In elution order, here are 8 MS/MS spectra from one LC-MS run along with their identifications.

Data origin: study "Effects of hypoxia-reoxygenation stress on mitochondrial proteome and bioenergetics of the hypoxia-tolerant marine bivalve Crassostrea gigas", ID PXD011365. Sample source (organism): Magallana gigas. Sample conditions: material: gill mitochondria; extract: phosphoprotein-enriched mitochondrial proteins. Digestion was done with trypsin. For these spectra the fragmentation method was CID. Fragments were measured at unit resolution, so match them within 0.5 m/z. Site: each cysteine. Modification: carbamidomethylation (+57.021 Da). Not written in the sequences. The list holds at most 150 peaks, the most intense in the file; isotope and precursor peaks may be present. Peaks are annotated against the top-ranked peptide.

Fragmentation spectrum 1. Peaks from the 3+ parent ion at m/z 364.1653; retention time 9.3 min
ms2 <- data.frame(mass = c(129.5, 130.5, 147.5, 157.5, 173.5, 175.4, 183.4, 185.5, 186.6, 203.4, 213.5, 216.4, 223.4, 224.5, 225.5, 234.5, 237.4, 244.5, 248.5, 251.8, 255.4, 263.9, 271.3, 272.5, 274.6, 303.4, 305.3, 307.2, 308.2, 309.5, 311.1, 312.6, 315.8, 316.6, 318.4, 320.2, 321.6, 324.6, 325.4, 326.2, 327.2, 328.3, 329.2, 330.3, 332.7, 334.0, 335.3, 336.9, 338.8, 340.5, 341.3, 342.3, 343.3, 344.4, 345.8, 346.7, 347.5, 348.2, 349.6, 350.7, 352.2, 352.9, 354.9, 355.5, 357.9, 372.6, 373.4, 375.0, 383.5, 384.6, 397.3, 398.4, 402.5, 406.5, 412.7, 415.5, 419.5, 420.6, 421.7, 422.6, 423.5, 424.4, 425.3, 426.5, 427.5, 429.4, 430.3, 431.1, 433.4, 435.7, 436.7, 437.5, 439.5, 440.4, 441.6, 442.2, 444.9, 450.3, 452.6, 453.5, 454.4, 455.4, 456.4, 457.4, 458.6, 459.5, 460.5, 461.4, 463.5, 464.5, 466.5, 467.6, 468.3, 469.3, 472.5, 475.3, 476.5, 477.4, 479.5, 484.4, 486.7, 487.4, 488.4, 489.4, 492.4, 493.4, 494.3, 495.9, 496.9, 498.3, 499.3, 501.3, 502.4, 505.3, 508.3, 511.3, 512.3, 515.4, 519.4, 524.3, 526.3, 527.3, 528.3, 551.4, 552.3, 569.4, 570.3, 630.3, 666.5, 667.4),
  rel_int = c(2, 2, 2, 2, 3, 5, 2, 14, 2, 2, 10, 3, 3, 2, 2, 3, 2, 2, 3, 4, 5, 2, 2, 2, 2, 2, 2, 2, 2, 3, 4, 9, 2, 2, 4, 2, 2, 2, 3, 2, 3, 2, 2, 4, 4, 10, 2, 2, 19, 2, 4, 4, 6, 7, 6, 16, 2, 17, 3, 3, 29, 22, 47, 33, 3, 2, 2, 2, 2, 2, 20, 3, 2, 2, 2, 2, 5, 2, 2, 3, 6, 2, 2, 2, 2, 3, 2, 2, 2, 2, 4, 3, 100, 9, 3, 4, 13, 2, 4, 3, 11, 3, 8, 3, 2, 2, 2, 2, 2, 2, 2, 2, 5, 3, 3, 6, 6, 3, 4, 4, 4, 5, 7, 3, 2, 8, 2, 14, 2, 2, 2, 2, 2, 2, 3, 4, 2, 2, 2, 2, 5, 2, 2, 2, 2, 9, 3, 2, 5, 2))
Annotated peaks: y3 +YSK (397.3); y4 +E (526.3); y5(2+) +P (312.6); y7(2+) +HQ (444.9); b4 (468.3); b6-18(2+) (338.8); y3+i (398.4); y4+i (527.3)
Proposed sequence: DSHQPEYSK - 90%
Intensity explained: 10%

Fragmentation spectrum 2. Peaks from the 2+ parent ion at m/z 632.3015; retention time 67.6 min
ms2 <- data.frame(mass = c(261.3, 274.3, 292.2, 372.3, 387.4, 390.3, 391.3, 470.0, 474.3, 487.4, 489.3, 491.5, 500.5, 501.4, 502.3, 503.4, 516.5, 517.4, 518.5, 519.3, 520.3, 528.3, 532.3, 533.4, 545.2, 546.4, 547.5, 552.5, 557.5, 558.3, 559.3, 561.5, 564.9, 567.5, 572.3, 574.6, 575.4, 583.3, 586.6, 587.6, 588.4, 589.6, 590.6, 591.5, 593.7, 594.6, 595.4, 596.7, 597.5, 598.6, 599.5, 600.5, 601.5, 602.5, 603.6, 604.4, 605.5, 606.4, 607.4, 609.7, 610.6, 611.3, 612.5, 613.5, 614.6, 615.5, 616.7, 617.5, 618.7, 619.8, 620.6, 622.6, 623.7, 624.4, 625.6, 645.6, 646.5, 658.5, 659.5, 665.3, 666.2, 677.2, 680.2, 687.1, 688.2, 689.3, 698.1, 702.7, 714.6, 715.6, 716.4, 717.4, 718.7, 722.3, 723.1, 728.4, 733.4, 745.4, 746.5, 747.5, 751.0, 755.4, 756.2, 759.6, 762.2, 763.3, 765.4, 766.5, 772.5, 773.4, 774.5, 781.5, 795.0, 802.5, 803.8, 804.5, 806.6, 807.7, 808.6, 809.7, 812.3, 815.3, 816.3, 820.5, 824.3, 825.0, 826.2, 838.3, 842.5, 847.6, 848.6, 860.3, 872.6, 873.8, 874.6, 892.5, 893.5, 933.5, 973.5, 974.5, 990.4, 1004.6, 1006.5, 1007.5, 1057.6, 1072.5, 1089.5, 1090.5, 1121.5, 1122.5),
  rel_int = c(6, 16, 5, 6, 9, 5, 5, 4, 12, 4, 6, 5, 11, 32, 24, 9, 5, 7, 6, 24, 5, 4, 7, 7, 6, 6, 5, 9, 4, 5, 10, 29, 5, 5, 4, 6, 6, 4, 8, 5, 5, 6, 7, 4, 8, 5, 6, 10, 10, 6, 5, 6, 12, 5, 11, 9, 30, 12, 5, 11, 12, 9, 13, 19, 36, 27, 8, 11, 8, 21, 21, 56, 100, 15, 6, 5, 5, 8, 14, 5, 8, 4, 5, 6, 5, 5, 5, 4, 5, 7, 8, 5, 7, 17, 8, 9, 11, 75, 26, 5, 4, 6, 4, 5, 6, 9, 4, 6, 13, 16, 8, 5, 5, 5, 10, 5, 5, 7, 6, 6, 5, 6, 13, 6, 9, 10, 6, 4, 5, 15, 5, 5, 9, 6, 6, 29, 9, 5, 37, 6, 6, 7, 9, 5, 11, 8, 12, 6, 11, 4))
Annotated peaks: y2 +VR (274.3); y3 +L (387.4); y4 +N (501.4); y6 +DE (745.4); y7 +F (892.5); y8 +N (1006.5); y9 +D (1121.5); y9(2+) (561.5); b4 (372.3); b5 +F (519.3); b7 +DE (763.3); b9 +NL (990.4); b10 +V (1089.5); y6-17 (728.4); b8-17 (860.3); b9-17 (973.5); p-18(2+) (623.7); b5+i (520.3); y6+i (746.5); y7+i (893.5); b9-17+i (974.5); y8+i (1007.5); b10+i (1090.5); y9+i (1122.5)
Proposed sequence: AADNFDENLVR - 99%
Intensity explained: 31%

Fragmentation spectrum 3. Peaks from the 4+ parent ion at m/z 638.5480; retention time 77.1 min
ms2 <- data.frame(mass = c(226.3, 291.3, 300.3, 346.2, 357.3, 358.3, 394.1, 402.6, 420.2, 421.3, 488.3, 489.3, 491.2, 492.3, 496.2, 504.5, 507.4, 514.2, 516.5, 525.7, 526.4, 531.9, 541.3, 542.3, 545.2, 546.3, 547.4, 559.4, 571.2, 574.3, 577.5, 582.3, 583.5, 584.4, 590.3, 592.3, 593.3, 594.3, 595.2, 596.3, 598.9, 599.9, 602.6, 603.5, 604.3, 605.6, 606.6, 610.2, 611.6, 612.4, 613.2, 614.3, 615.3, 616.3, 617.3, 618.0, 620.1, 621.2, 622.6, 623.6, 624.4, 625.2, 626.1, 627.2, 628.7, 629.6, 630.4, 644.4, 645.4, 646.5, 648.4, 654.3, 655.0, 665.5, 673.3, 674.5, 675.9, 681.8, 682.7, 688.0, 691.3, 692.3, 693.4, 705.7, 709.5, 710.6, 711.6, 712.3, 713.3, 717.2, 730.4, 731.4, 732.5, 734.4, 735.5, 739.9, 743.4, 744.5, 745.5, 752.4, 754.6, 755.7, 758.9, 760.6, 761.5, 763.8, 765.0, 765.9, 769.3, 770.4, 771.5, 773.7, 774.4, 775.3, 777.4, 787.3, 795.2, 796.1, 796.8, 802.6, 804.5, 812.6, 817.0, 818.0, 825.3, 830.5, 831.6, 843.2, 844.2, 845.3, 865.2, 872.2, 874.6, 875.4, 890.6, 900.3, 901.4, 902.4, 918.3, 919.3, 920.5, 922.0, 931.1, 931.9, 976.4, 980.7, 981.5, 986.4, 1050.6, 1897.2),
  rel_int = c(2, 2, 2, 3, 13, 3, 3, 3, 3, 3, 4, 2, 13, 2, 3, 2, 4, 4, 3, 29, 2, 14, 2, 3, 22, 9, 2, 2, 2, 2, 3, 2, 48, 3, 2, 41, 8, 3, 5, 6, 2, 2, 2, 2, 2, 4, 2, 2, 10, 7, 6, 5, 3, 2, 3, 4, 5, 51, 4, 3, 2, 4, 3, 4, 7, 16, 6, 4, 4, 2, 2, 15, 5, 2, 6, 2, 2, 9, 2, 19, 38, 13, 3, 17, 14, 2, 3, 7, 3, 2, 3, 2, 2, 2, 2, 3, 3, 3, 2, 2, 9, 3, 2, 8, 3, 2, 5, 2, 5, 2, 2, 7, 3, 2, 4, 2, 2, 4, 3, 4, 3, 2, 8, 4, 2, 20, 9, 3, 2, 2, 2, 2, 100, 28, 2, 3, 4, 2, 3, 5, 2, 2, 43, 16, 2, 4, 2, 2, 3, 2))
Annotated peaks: y4 (420.2); y5 +A (491.2); y6 +T (592.3); y7 +V (691.3); y8 +I (804.5); y9 +D (919.3); b13(2+) (817.0); b13(3+) (545.2); b14(2+) +D (874.6); b14(3+) (583.5); b15(2+) +I (931.1); b15(3+) (621.2); b17(3+) +VT (688.0); b19(3+) +AE (754.6); y7-18 (673.3); y9-18 (901.4); b17-18(3+) (681.8); b10(2+) or b16(3+) (654.3); b18-18(3+) or b18-17(3+) (705.7); y5+i (492.3); y6+i (593.3); y7-18+i (674.5); y7+i (692.3); y9-18+i (902.4); y9+i (920.5)
Proposed sequence: HICEHYHMQAPDLDIVTAEGSK - 99%
Intensity explained: 48%

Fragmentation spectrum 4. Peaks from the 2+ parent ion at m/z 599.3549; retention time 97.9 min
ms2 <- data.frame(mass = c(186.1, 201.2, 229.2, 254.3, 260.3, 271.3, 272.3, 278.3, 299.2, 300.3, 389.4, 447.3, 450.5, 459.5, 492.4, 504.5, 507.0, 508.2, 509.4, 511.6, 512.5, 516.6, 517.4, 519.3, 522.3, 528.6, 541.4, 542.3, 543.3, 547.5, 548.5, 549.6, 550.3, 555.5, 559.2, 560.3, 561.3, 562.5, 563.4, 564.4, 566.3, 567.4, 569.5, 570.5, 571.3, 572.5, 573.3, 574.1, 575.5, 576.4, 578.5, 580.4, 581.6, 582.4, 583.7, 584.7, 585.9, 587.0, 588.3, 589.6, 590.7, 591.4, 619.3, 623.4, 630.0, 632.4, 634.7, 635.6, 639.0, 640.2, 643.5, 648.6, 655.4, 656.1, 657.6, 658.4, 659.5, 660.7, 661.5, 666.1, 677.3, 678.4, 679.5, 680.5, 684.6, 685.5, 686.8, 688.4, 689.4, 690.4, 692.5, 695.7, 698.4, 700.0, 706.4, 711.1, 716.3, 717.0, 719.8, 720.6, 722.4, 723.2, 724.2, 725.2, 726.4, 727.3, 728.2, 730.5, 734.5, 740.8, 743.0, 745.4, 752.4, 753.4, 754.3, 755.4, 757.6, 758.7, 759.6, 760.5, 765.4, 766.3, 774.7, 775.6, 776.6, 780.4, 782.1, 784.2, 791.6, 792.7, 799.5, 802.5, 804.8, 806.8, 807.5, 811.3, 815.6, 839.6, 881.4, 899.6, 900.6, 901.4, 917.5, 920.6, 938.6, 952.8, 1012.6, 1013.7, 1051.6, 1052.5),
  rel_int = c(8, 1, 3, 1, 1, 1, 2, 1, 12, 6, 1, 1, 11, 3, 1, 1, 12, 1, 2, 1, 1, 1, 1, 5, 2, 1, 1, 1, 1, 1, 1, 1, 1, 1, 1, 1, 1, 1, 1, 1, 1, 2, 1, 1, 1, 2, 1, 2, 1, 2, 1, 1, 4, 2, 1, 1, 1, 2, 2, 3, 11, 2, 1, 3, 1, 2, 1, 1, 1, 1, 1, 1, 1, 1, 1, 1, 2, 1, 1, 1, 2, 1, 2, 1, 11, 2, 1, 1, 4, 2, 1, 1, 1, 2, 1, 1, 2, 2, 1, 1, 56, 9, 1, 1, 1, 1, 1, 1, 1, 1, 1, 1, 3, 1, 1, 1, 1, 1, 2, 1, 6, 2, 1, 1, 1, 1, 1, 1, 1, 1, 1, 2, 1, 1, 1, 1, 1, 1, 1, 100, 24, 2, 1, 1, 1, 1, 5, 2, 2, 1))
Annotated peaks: y4 (519.3); y6 +GL (689.4); y8 +PL (899.6); y8(2+) (450.5); y9 +I (1012.6); y9(2+) (507.0); b2 +GQ (186.1); b3 +I (299.2); b5 +PL (509.4); b7 +GL (679.5); p-18(2+) (590.7); b7+i (680.5); y6+i (690.4); y8+i (900.6); y9+i (1013.7)
Proposed sequence: GQIPLGLCVLK - 99%
Intensity explained: 46%

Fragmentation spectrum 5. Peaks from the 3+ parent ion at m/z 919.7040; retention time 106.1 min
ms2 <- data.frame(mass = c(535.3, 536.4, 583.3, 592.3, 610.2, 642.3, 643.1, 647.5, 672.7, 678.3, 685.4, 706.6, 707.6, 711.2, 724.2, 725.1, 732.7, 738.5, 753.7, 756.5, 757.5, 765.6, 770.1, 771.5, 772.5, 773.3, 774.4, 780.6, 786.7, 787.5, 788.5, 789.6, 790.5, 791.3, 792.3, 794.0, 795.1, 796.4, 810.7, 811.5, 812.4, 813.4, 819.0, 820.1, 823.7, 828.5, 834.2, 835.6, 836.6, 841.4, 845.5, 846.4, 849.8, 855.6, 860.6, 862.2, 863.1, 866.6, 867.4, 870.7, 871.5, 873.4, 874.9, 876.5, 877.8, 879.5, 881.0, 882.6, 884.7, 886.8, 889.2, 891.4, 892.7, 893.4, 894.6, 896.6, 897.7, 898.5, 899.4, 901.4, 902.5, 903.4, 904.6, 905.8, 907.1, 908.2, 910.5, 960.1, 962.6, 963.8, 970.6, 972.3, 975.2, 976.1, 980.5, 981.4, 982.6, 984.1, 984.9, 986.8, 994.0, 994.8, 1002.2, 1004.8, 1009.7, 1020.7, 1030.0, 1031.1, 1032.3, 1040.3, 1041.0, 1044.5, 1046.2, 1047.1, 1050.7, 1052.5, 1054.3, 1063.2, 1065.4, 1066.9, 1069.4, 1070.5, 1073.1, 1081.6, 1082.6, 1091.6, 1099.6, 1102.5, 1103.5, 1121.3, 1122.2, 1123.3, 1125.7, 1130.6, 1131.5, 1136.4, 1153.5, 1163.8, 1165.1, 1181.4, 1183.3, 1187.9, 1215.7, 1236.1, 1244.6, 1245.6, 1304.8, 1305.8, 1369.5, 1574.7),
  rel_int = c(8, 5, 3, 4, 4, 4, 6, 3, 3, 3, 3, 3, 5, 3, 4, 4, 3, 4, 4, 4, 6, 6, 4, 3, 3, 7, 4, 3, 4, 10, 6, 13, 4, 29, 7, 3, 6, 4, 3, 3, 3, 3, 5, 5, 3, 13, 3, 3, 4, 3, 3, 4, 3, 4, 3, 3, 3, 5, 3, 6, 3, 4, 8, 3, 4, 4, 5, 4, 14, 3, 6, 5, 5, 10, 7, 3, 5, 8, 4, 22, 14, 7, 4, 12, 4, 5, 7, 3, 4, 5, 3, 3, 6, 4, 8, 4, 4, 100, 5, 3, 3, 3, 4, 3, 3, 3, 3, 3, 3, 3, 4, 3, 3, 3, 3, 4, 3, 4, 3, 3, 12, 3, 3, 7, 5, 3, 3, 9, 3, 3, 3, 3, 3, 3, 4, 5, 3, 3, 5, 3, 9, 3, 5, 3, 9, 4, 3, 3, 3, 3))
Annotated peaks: y5 (610.2); y8 +CTT (972.3); y9 +P (1069.4); y10 +N (1183.3); y14(2+) (828.5); y17(2+) +PDV (984.1); b6 (678.3); b7 +I (791.3); b10 +PDV (1102.5); b14 (1574.7); b16(2+) +NP (893.4); b11-18 (1244.6); b16-18(2+) (884.7); b7+i (792.3); y9+i (1070.5); b10+i (1103.5); b11-18+i (1245.6)
Proposed sequence: GDTCEDIPDVCNVVNPCTTMGSCR - 90%
Intensity explained: 29%

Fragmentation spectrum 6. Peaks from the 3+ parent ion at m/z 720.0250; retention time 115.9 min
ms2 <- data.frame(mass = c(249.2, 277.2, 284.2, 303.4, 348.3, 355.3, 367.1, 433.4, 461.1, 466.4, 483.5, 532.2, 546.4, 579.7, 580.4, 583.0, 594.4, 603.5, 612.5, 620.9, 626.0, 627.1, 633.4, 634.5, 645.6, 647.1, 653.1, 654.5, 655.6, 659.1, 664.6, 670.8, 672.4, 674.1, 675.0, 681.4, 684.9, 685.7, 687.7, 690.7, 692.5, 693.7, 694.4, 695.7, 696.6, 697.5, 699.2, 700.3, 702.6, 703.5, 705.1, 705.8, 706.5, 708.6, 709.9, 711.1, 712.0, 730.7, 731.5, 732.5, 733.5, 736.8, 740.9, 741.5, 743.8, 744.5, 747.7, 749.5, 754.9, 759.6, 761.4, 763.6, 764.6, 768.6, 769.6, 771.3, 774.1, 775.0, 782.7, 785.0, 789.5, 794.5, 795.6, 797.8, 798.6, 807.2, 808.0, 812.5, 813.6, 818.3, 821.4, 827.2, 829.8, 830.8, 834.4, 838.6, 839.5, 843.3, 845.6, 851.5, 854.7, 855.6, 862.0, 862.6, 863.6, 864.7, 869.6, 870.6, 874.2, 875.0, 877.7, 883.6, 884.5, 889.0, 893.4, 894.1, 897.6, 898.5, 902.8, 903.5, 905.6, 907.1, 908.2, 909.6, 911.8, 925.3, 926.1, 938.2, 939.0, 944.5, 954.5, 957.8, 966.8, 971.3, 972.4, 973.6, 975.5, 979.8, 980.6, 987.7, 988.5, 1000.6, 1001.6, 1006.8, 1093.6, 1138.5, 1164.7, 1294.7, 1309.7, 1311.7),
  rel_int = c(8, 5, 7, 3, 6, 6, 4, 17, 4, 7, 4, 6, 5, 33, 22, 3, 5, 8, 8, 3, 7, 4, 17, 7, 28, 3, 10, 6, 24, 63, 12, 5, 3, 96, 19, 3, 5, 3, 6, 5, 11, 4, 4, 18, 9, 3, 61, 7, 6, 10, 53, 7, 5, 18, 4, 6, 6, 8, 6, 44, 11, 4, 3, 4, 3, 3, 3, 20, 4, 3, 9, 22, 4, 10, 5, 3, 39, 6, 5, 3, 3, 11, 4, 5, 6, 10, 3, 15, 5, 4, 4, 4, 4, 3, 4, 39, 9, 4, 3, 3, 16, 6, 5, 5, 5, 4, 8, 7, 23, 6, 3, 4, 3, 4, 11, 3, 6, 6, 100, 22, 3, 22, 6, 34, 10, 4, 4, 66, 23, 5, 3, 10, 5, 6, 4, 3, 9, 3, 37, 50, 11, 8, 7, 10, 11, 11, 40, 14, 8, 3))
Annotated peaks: y10(2+) (579.7); y11(2+) +M (645.6); y12(2+) +G (674.1); y13(2+) +L (730.7); y14(2+) +S (774.1); y15(2+) +E (838.6); y16(2+) +A (874.2); y17(2+) +G (902.8); y18(2+) +A (938.2); y19(2+) +V (987.7); b3 +AIV (284.2); b4 +A (355.3); b7 +GAE (612.5); b9 +SL (812.5); b10 +G (869.6); b11 +M (1000.6); b9-18 (794.5); b8 or b15-18(2+) (699.2); b9-18+i (795.6); b9+i (813.6)
Proposed sequence: AIVAGAESLGMPSMVHGMFPR - 99%
Intensity explained: 35%

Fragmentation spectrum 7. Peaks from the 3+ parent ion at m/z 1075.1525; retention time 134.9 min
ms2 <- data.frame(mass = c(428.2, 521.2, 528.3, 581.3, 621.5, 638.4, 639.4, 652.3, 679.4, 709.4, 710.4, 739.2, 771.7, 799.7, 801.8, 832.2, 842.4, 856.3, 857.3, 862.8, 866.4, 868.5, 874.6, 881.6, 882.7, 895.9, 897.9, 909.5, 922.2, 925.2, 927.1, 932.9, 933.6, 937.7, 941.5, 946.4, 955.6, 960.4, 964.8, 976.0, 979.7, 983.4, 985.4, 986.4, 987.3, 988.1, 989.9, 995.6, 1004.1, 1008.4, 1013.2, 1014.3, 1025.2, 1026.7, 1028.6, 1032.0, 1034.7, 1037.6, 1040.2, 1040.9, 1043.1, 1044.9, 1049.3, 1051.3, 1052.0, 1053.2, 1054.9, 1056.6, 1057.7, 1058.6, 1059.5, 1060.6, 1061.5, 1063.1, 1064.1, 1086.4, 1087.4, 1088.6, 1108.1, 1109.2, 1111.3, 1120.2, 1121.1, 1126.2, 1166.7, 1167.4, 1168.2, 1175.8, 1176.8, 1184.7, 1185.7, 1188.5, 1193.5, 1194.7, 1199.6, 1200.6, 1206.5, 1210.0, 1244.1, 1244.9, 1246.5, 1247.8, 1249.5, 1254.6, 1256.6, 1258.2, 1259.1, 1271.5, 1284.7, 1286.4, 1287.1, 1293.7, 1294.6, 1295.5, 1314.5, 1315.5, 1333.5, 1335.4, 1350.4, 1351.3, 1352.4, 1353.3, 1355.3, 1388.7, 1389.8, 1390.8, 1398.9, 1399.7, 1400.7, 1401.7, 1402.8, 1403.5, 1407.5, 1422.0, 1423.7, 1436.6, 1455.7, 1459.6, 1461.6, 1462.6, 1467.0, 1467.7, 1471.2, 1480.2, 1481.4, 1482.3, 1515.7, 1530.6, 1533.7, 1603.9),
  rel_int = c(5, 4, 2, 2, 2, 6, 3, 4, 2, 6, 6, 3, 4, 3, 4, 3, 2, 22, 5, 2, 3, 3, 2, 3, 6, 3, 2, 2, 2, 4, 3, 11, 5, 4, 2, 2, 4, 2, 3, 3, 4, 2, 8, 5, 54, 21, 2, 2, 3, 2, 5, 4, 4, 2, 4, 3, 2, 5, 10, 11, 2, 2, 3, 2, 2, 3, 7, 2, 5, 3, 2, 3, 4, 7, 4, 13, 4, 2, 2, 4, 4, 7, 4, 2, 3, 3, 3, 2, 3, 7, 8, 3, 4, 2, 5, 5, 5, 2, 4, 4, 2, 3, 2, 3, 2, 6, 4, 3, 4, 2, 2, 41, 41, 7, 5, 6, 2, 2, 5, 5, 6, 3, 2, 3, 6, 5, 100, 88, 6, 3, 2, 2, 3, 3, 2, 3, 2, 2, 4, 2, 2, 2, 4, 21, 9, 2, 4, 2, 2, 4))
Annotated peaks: y5 (521.2); y6 +M (652.3); y7 +G (709.4); y8 +F (856.3); y9 +E (985.4); y10 +T (1086.4); y11 +L (1199.6); y26(2+) (1398.9); y26(3+) (932.9); y27(2+) +Y (1480.2); y27(3+) (987.3); b3 +TYY (428.2); b5 +PI (638.4); b9 (1008.4); y24(2+) or b11 (1293.7); b5+i (639.4); y8+i (857.3); y9+i (986.4); y10+i (1087.4)
Proposed sequence: TYYPIPASDREPDDAAFDLTEFGMTEGSK - 99%
Intensity explained: 35%

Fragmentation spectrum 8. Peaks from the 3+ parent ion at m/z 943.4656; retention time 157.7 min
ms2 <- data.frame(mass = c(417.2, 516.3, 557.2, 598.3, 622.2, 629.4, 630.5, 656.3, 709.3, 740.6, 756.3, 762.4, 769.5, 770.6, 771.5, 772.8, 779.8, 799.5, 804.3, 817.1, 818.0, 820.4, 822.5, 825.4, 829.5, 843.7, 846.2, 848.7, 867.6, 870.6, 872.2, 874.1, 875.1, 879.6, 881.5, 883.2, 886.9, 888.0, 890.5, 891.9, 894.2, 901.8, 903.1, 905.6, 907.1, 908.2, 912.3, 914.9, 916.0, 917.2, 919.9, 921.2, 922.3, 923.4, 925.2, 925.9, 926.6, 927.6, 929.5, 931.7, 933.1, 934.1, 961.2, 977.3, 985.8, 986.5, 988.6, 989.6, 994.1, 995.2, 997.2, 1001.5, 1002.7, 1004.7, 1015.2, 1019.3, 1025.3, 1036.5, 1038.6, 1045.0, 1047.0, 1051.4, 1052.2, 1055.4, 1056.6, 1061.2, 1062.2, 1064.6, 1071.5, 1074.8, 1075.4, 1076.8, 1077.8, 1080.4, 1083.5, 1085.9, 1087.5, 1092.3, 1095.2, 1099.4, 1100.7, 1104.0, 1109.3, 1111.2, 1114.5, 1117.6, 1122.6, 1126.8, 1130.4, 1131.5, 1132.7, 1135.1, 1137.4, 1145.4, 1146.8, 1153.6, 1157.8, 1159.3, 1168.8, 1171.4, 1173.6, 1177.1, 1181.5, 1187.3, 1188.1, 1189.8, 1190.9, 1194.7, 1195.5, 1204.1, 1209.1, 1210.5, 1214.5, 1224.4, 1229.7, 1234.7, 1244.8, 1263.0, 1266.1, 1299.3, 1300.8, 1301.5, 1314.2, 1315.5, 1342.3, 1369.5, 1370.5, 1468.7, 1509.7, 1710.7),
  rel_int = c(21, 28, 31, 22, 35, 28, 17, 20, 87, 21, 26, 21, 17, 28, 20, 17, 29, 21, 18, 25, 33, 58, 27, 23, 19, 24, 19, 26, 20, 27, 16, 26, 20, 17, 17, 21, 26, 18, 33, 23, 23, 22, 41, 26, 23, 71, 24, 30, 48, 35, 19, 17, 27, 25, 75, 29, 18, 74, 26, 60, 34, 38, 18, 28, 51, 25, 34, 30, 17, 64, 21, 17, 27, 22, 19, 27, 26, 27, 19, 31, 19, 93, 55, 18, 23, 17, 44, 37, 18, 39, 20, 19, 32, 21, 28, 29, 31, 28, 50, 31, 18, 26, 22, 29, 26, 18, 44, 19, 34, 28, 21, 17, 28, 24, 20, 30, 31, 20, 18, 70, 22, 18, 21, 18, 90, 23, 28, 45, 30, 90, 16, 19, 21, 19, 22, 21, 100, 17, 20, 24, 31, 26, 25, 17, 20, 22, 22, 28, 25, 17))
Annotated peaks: y5 (622.2); y6 +S (709.3); y7 +L (822.5); y10 +FTT (1171.4); y16(2+) (929.5); y19(2+) +LSD (1087.5); b6 (656.3); b14(2+) (779.8); b15(2+) +V (829.5); b16(2+) +F (903.1); b20(2+) (1104.0); b21(2+) +E (1168.8); b22(2+) +A (1204.1); y10-18 (1153.6); b15-18(2+) (820.4); b18-18(2+) (995.2); b20-18(2+) (1095.2)
Proposed sequence: ISVNNQLSDEEIDTVFTTLSEAFQK - 90%
Intensity explained: 16%